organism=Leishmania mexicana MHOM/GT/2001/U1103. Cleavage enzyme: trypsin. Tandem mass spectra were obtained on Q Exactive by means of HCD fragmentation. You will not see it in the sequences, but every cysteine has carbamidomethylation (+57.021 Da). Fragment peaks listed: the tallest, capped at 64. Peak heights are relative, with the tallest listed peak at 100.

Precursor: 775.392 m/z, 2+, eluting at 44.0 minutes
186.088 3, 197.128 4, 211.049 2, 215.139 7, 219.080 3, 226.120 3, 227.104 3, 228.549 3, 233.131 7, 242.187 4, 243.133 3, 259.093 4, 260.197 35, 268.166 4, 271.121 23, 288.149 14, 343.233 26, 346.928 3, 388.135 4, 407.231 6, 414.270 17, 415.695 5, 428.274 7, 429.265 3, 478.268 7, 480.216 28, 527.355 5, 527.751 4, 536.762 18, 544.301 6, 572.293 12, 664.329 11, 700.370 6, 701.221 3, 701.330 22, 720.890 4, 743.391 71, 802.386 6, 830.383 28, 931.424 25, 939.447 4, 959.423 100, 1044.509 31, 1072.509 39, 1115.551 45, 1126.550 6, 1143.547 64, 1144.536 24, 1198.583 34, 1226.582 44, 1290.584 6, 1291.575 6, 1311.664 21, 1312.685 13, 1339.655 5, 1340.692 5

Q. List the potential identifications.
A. {"MRQGVEEELAM[+15.9949]LK": 0.99}

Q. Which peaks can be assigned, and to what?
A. internal QG at 186.088, internal EL-28 at 215.139, internal AM[+15.9949] at 219.080, y2-18 at 242.187, internal EL at 243.133, internal EE at 259.093, y2 at 260.197, b2-17 at 271.121, b2 at 288.149, y3-64 at 343.233, internal EEE at 388.135, y3 at 407.231, y4-64 at 414.270, b7^2+ at 415.695, y4 at 478.268, b8^2+ at 480.216, y5-64 at 527.355, b9-18^2+ at 527.751, b9^2+ at 536.762, a5 at 544.301, b5 at 572.293, precursor-64^2+ at 743.391, a7 at 802.386, b7 at 830.383, a8 at 931.424, b8 at 959.423, a9 at 1044.509, b9 at 1072.509, a10 at 1115.551, b10 at 1143.547, b11-64 at 1226.582, b11 at 1290.584

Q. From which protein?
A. Paraflagellar rod protein 1D (LMXM_08_29_1750, E9ALP8), residues 485 to 497 (other genes whose proteins hold it: 1).